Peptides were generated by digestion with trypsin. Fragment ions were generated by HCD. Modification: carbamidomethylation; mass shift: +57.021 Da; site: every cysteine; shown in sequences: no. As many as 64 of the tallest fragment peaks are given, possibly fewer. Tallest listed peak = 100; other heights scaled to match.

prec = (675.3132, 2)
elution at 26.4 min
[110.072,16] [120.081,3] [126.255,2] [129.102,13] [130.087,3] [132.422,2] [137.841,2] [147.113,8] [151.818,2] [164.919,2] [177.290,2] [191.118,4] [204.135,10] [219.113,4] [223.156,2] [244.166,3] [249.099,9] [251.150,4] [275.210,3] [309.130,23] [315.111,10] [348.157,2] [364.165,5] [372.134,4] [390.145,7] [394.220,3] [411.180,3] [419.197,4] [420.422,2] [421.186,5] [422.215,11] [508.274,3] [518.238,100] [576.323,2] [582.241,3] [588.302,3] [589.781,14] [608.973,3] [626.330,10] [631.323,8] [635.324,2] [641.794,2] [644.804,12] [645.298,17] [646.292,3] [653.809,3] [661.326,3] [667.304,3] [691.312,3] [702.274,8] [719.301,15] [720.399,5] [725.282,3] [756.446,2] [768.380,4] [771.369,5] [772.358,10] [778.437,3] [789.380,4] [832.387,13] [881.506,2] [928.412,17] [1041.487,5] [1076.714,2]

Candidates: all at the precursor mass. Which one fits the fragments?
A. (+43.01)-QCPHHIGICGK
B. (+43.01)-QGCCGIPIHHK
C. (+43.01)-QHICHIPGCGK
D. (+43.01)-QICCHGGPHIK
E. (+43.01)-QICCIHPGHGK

(+43.01)-QHICHIPGCGK, option C. b and y ion matches: 4 for A, 2 for B, 15 for C, 2 for D and 3 for E.

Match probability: 99%
Assigned peaks:
ion	m/z
y1 +K	147.113
y2 +G	204.135
y3 +C	364.165
y4 +G	421.186
y5 +P	518.238
y6 +I	631.323
y7 +H	768.380
y8 +C	928.412
y9 +I	1041.487
y10++ +H	589.781
b2 +(+43.01)-QH	309.130
b3 +I	422.215
b4 +C	582.241
b5 +H	719.301
b6 +I	832.387
y1-H2O	129.102
y1-NH3	130.087
b5-NH3	702.274
a3	394.220
a5	691.312
int. HI-CO	223.156
int. HI	251.150
int. PGC	315.111
int. PGCG	372.134
int. HIC	411.180
imm. H	110.072